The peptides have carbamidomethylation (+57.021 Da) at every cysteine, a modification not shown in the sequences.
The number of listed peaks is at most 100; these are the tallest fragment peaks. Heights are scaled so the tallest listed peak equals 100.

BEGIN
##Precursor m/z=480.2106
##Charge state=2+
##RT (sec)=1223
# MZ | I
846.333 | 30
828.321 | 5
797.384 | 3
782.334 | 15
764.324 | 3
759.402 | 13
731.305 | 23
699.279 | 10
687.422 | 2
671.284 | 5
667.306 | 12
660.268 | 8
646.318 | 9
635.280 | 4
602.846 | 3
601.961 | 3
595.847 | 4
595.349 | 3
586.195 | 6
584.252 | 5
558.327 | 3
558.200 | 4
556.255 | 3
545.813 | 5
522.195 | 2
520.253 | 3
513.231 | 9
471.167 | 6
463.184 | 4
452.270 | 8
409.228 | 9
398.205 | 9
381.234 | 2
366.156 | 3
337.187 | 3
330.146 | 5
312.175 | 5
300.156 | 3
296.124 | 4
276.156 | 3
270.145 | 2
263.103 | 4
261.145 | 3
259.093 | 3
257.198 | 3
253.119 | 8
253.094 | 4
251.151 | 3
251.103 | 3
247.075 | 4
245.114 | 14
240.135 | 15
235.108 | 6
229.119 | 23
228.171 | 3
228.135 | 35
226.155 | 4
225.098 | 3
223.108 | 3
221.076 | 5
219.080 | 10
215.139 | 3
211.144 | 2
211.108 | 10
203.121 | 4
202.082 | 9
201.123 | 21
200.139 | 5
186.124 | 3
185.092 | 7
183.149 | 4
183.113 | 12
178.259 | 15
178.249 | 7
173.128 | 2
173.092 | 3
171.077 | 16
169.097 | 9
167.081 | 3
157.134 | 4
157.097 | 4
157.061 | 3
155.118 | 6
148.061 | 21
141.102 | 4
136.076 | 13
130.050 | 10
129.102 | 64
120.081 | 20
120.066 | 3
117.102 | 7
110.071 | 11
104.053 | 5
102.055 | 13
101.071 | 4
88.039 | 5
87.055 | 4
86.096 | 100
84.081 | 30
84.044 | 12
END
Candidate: LDAM[Oxidation]DHLE
Confidence in the match: 99%
Runners-up: n/a
Modifications: oxidation on M4
Error: +0.1 ppm
Matched intensity: 41%
Organism: Homo sapiens
Precursor neutral mass: 958.407 Da
Fragment annotation: 86.096 is imm. L/I, 846.333 is y7, 229.119 is b2, 731.305 is y6, 201.123 is a2, 148.061 is y1, 782.334 is y7-CH4SO, 102.055 is imm. E, 667.306 is y6-CH4SO, 84.044 is imm. E-H2O, 110.071 is imm. H, 211.108 is b2-H2O, 130.050 is y1-H2O, 699.279 is b6, 398.205 is y3, 513.231 is y4, 660.268 is y5, 471.167 is internal-AM[Oxidation]DH, 671.284 is a6, 104.053 is imm. M, 88.039 is imm. D, 828.321 is y7-H2O, 635.280 is b6-CH4SO, 261.145 is y2, 300.156 is b3, 366.156 is y6^2

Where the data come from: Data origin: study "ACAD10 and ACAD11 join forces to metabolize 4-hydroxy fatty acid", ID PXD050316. The analysed material came from Homo sapiens. The study examines how ACAD10 and ACAD11 metabolize 4-hydroxy fatty acids and how ACAD10 is internally cleaved during maturation. This dataset contains proteomic analysis of HA-tagged ACAD10 pulled down from HepG2 cells, used to map the internal cleavage site of ACAD10 by searching with trypsin or GluC (semi-specific) digestion settings. The sample: material: cell lysate affinity pull-down; extract: anti-HA pull-down. enzyme=Glu-C. The spectra come from Orbitrap Fusion Lumos, and fragmentation was by HCD.